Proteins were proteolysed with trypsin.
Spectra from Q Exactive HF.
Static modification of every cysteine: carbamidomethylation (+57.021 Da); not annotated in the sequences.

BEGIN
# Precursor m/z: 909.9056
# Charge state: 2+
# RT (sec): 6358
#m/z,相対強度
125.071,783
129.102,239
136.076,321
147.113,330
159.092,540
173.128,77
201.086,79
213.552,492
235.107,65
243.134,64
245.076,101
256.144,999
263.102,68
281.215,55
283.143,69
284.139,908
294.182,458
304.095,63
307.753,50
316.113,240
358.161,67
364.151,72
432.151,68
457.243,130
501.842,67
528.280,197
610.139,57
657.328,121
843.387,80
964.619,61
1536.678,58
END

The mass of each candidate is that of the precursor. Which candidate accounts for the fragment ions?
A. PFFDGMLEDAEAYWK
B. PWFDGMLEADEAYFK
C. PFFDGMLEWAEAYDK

Best fit: B
Ion types: b and y; matched: 1 for A, 7 for B and 1 for C.

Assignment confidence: 0.99
Marked peaks: {"y1": 147.113, "y2": 294.182, "y3": 457.243, "y4": 528.280, "y5": 657.328, "y7": 843.387, "b2": 284.139, "y1-18": 129.102, "a2": 256.144, "EA internal": 201.086, "AY internal": 235.107, "LE internal": 243.134, "DE internal": 245.076, "FD internal": 263.102, "DGM internal": 304.095, "EAD internal": 316.113, "EAY internal": 364.151, "imm Y": 136.076, "imm W": 159.092}